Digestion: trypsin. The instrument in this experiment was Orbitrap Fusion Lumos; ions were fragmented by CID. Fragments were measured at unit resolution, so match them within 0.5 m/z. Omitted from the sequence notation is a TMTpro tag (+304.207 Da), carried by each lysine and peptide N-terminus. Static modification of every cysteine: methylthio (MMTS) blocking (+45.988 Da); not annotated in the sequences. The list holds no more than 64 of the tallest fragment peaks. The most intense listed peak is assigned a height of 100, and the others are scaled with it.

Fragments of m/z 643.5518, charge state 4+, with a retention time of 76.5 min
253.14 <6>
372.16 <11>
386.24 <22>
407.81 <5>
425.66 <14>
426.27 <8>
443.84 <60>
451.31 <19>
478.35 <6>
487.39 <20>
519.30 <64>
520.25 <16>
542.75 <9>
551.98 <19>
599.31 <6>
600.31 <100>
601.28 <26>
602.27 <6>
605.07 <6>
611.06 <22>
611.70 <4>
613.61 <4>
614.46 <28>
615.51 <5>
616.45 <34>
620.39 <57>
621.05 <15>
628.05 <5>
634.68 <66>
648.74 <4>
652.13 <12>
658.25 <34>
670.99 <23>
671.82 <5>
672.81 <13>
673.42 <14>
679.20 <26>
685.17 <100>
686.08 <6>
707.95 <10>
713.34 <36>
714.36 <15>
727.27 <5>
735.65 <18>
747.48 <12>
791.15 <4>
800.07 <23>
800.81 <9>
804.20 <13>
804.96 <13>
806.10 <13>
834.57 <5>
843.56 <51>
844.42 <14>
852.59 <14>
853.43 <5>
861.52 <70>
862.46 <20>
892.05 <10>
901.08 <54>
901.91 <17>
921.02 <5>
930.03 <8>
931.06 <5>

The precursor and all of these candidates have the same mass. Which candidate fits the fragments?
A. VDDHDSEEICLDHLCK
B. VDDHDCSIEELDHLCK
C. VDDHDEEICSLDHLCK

Choice A, VDDHDSEEICLDHLCK.

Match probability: 0.99
Assignments:
600.31  y_2+
685.17  y_14+++
861.52  b_12++
519.30  b_2+
443.84  b_5++
620.39  b_13+++
901.08  y_12++
843.56  y_11++
713.34  y_3+
658.25  b_14+++
616.45  b_8++
601.28  y_2+ 13C
670.99  y_8++
800.07  y_10++
386.24  b_4++
487.39  b_6++
451.31  y_1+
551.98  b_7++
735.65  y_9++
520.25  b_2+ 13C
714.36  y_3+ 13C
852.59  b_12-H2O++
672.81  b_9++
747.48  b_10++
892.05  y_12-H2O++
707.95  b_15+++
930.03  b_13++
921.02  b_13-H2O++